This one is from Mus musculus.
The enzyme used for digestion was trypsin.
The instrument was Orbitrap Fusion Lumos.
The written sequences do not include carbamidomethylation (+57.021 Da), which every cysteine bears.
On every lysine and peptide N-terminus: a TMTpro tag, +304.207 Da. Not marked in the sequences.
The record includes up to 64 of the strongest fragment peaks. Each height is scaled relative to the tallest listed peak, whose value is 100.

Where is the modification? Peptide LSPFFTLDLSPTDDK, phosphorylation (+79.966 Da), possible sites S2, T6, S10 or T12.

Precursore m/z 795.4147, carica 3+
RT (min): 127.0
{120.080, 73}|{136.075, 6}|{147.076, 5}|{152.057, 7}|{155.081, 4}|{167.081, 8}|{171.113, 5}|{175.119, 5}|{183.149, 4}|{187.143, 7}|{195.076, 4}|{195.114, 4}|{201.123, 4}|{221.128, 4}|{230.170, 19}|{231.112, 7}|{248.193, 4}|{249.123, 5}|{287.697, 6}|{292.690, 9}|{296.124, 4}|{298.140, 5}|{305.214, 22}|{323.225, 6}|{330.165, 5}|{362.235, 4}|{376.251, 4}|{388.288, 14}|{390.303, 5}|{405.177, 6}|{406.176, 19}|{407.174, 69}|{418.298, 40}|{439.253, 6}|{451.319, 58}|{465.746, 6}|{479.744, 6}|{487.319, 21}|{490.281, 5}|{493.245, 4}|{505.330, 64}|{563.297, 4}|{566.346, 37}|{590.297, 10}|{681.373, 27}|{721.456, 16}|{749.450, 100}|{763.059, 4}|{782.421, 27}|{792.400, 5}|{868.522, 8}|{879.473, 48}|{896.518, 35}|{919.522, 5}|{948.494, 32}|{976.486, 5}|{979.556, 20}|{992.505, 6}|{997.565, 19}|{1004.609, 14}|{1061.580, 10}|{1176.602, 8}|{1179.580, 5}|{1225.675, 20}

Ion(s) y4 at 782.421 and y5 at 879.473: match for S10, no match for T12. When tested against b6 at 997.565 and b8 at 1225.675, the placement at S10 holds and the placement at T6 does not. It is S10, and not S2, that fits b2 at 505.330, b4 at 749.450 and b5 at 896.518. Site = S10; peptide = LSPFFTLDLS(+79.97)PTDDK.

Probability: 99%
Matched peaks:
749.45  b4
120.08  F immonium
505.33  b2
451.32  y1
879.47  y5
418.30  b1
566.35  y2
896.52  b5
948.49  y6-98
782.42  y4
681.37  y3
305.21  tag ion
487.32  b2-18
1225.68  b8
979.56  b6-18
997.57  b6
721.46  a4
1061.58  y7-98
1176.60  y8-98
868.52  a5
231.11  int FT-18
249.12  int FT
330.17  int TLD
390.30  a1
221.13  int FT-28
493.25  int PFFT